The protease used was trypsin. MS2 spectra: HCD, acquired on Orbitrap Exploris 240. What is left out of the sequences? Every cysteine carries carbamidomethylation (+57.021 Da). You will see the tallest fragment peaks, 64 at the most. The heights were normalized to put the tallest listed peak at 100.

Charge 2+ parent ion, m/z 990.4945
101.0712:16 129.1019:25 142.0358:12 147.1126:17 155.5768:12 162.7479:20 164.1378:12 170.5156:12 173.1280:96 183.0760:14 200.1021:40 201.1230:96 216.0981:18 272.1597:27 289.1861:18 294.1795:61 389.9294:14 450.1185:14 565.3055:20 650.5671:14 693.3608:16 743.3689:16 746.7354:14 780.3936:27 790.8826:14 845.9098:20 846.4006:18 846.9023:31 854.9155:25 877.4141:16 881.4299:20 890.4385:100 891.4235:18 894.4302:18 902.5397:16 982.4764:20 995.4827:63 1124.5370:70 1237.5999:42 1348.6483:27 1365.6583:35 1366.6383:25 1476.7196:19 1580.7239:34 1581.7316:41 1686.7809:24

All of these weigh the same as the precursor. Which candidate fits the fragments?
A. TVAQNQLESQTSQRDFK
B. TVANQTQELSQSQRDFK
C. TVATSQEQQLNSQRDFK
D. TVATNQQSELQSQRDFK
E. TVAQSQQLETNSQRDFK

The answer is TVAQSQQLETNSQRDFK, option E. Count the b and y ions that match: 12 for A, 14 for B, 11 for C, 13 for D and 17 for E.

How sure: confident
Peak annotations:
147.1126: y(1)
294.1795: y(2)
565.3055: y(4)
693.3608: y(5)
780.3936: y(6)
894.4302: y(7)
995.4827: y(8)
1124.5370: y(9)
1237.5999: y(10)
1365.6583: y(11)
790.8826: y(13) 2+
854.9155: y(14) 2+
890.4385: y(15) 2+
201.1230: b(2)
272.1597: b(3)
743.3689: b(7)
1686.7809: b(15)
129.1019: y(1)-H2O
877.4141: y(7)-NH3
1348.6483: y(11)-NH3
1476.7196: y(12)-NH3
845.9098: y(14)-H2O 2+
846.4006: y(14)-NH3 2+
881.4299: y(15)-H2O 2+
173.1280: a(2)
200.1021: int AQ
216.0981: int QS
101.0712: imm. Q
846.9023: y(14)-NH3 2+ isotope